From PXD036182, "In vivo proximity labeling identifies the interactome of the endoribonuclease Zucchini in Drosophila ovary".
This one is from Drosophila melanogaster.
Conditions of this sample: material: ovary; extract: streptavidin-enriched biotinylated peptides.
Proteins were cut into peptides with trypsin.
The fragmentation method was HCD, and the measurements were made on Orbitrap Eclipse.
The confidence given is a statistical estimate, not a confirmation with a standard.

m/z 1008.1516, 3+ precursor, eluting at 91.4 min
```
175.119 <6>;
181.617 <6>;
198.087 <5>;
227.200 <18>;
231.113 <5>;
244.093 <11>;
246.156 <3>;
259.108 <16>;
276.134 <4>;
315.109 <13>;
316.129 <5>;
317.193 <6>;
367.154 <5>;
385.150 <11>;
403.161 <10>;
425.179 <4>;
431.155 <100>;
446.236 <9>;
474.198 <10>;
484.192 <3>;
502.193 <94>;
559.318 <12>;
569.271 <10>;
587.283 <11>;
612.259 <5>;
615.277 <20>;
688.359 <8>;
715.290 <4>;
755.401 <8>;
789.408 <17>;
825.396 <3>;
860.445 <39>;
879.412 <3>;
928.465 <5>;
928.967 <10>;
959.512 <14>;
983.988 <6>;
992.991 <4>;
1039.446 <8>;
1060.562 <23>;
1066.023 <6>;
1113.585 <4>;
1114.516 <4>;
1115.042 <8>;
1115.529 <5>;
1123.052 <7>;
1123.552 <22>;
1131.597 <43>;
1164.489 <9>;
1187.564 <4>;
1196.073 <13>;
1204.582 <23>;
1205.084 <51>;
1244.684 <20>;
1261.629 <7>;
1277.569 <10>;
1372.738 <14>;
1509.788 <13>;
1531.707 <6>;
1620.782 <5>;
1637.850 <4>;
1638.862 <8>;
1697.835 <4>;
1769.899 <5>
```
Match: (pyro)-QFGDAIYNFQSMQHQIATVATEIEAAR
Estimated probability: 99%
Theoretical neutral mass: 3021.4291 Da
Backbone bonds with an ion: 24 of 26
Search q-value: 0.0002
Observed mass: 3021.433 Da
Order not shown by the fragments: Q1-F2, S11-M12
Marked peaks:
175.119 y1
231.113 a2
244.093 internal GDA
246.156 y2
259.108 b2
276.134 internal FQ
316.129 b3
317.193 y3
403.161 a4
425.179 internal YNF
431.155 b4
446.236 y4
474.198 a5
484.192 internal SMQH
502.193 b5
559.318 y5
587.283 a6
615.277 b6
688.359 y6
755.401 y14++
789.408 y7
860.445 y8
928.465 y17++
928.967 y17++ iso1
959.512 y9
983.988 y18-NH3++
1039.446 b9
1060.562 y10
1066.023 y19++
1113.585 y11-H2O
1123.052 y20++
1131.597 y11
1196.073 y21-NH3++
1204.582 y21++
1205.084 y21++ iso1
1244.684 y12
1372.738 y13
1509.788 y14
1637.850 y15